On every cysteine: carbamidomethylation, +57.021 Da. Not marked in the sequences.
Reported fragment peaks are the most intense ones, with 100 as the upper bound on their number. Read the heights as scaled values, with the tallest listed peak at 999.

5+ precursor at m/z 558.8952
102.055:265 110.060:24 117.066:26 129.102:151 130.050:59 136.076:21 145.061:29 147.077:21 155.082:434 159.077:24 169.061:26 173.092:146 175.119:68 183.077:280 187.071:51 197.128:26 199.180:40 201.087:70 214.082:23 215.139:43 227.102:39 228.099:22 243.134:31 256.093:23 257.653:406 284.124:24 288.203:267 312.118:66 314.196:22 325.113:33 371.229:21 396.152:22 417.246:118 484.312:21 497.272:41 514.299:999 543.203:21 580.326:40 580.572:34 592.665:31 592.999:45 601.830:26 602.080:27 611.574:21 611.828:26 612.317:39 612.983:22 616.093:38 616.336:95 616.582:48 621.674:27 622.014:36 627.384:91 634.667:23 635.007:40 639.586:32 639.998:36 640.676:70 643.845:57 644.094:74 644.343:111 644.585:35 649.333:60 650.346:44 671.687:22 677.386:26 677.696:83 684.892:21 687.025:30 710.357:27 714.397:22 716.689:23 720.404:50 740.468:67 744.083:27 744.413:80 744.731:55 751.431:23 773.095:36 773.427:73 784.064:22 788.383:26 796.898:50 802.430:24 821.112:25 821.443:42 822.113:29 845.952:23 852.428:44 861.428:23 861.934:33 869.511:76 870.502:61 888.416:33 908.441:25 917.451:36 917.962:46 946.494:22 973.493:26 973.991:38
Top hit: EAEGSSAEYKKEIEELKELLPEIR [near certain]
Modifications: none
Elemental formula: C122H200N30O44
Mass error: +2.2 ppm
Explained intensity: 56%
Source protein: Nuclear autoantigenic sperm protein (NASP, P49321)
Protein positions: 627-650
Protein's organism: Homo sapiens
Measured neutral mass: 2789.440 Da
Stretches of unproven order: E1-A2, G4-S5, Y9-I13, E14-K17
Explained peaks: {"a1": 102.055, "internal GS-CO": 117.066, "imm Y": 136.076, "internal GS": 145.061, "internal SA": 159.077, "internal EG-H2O": 169.061, "a2": 173.092, "y1": 175.119, "b2-H2O": 183.077, "internal EG": 187.071, "b2": 201.087, "internal EI-CO": 215.139, "internal PE": 227.102, "internal EI": 243.134, "y4²⁺": 257.653, "y2": 288.203, "b3-H2O": 312.118, "y5²⁺": 314.196, "internal KEI": 371.229, "y3": 417.246, "internal LKEL": 484.312, "y4-NH3": 497.272, "y4": 514.299, "b6-H2O": 543.203, "y5": 627.384, "y16³⁺": 677.386, "y11²⁺": 684.892, "y17³⁺": 720.404, "y6": 740.468, "y18³⁺": 744.083, "y19³⁺": 773.095, "y19³⁺ isotope": 773.427, "y21³⁺": 821.112, "y21³⁺ isotope": 821.443, "y7": 869.511, "b16-H2O²⁺": 888.416}

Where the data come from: Sample: Homo sapiens. The peptides result from digestion with trypsin. Fragmentation type: HCD.